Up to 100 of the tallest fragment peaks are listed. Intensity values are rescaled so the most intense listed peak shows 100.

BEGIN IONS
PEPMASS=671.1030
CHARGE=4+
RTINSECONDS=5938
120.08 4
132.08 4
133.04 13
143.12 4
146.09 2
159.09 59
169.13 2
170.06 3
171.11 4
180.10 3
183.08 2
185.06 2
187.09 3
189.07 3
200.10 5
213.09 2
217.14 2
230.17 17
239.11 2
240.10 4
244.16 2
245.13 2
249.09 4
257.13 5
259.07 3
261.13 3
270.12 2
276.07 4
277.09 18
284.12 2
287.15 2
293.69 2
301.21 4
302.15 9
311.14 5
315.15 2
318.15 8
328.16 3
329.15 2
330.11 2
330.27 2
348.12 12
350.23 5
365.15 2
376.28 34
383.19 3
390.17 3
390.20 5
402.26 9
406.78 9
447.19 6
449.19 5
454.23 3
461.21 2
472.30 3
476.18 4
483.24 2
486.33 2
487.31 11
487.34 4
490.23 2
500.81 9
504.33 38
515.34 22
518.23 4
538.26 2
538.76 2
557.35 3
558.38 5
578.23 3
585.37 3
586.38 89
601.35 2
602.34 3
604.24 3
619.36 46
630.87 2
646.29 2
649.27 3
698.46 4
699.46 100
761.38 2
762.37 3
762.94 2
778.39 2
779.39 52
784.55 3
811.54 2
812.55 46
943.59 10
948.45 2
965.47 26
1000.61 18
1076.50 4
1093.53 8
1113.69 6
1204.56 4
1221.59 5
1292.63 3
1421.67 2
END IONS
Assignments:
- 699.46: b5
- 586.38: b4
- 159.09: imm W
- 779.39: y4
- 812.55: b6
- 619.36: y3
- 504.33: y2
- 376.28: y1
- 965.47: y5
- 515.34: b3
- 1000.61: b8
- 277.09: int. M[+15.9949]E
- 230.17: cleaved tag
- 133.04: imm C(cam)
- 348.12: int. M[+15.9949]EA
- 487.31: y2-17
- 943.59: b7
- 302.15: int. LMG
- 402.26: b2
- 1093.53: y6
- 318.15: int. GLM[+15.9949]
- 1113.69: b9
- 447.19: int. GLM[+15.9949]E
- 1221.59: y7
- 558.38: a4
- 390.20: y4(2+)
- 449.19: int. MGLM[+15.9949]
- 200.10: int. AQ
- 257.13: int. QQ
- 311.14: int. EAQ-18
- 476.18: int. M[+15.9949]EAQ
- 1204.56: y7-17
- 143.12: int. GL-28
- 171.11: int. GL
- 249.09: int. M[+15.9949]E-28
- 1076.50: y6-17
- 276.07: int. C[+57.0215]D
- 301.21: b1
- 487.34: a3
- 259.07: int. M[+15.9949]E-18
- 762.37: y4-17
- 784.55: a6
- 189.07: int. MG
- 261.13: int. LM[+15.9949]
- 390.17: int. LM[+15.9949]E
- 602.34: y3-17
- 328.16: int. AQQ
- 1292.63: y8
- 217.14: int. LM-28
- 244.16: y2-17(2+)
- 483.24: y5(2+)
- 315.15: int. QW
- 538.76: y6-18(2+) iso1
- 287.15: int. QW-28
- 948.45: y5-17
- 1421.67: y9
- 601.35: y3-18
- 330.11: int. M[+15.9949]EA-18
- 761.38: y4-18
- 461.21: int. LM[+15.9949]EA
- 538.26: y6-18(2+)
- 486.33: y2-18
- 329.15: int. EAQ
- 245.13: int. LM
Matches:
1. [+229.1629]-ATLALLMGLM[+15.9949]EAQQWC[+57.0215]DQK[+229.1629] (0.99)
Mods: a TMT 6/10/11-plex tag on the N-terminus, oxidation on M10, carbamidomethylation on C16 and a TMT 6/10/11-plex tag on K19 | Molecular formula: C111[13C]8H195N27[15N]2O34S3 | Calculated monoisotopic mass: 2680.3792 Da | Precursor error: +1.4 ppm | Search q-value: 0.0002 | Neutral mass: 2680.383 Da

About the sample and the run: Source species: Synechococcus elongatus PCC 7942 = FACHB-805. The study asks how the circadian clock controls glycogen metabolism in the cyanobacterium Synechococcus elongatus PCC 7942, focusing on rhythmic condensation of glycogen synthase GlgA. Cells collected at dawn and dusk were separated into insoluble pellet and soluble supernatant fractions, and their proteomes were compared by TMT-labelled quantitative proteomics. Conditions of this sample: strain: PCC 7942; time: dawn; extract: soluble supernatant fraction. Protease used: trypsin. MS instrument: Orbitrap Fusion Lumos | fragmentation: HCD.